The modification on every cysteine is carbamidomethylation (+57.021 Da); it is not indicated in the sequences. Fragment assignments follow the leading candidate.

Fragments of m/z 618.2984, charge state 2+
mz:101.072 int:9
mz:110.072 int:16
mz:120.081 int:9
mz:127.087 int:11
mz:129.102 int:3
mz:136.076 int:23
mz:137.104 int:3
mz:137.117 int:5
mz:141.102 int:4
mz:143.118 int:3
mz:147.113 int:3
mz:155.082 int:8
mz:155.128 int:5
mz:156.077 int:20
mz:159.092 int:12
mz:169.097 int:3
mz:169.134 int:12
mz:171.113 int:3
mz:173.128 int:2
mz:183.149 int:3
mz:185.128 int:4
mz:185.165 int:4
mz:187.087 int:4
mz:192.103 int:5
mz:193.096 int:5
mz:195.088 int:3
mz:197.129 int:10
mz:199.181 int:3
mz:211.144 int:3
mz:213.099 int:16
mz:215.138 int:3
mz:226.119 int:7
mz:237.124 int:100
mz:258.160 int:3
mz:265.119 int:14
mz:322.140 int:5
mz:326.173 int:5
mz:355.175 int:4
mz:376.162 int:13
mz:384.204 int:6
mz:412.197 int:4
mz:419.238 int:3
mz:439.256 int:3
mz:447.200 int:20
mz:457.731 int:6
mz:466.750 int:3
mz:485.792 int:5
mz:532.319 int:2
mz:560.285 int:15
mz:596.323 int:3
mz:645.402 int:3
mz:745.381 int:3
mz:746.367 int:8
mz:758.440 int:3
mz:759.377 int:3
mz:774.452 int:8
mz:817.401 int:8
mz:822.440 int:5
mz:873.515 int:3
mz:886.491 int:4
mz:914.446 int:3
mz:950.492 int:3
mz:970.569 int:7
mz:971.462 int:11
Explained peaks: 156.077 y1 +H, 213.099 y2 +G, 376.162 y3 +Y, 447.200 y4 +A, 560.285 y5 +I, 746.367 y6 +W, 817.401 y7 +A, 914.446 y8 +P, 457.731 y8^2, 265.119 b2 +TY, 322.140 b3 +G, 195.088 y2-H2O, 237.124 a2, 127.087 internal GP-CO, 141.102 internal PA-CO, 155.082 internal GP, 169.097 internal PA, 185.128 internal IA, 226.119 internal GPA, 355.175 internal PAW, 412.197 internal GPAW, 110.072 H immonium, 136.076 Y immonium, 159.092 W immonium
Sequences that fit: {"TYGPAWIAYGH": "99%"}
Molecular formula: C60H78N14O15
Precursor mass error: +4.2 ppm
Explained intensity: 64%
Bond coverage: 9 of 10
Source protein: Cell division cycle protein 16 homolog (CDC16, Q13042)
Residues: 332-342
Taxon: Homo sapiens
Residues whose order the peaks leave open: T1-Y2

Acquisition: Sample: Homo sapiens. Conditions of this sample: material: formalin-fixed paraffin-embedded tumor tissue; clinical group: diffuse large B-cell lymphoma; mixed: patient tumor and super-SILAC cell line standard; extract: tryptic peptides, strong anion exchange fractionation. Fragmentation by HCD.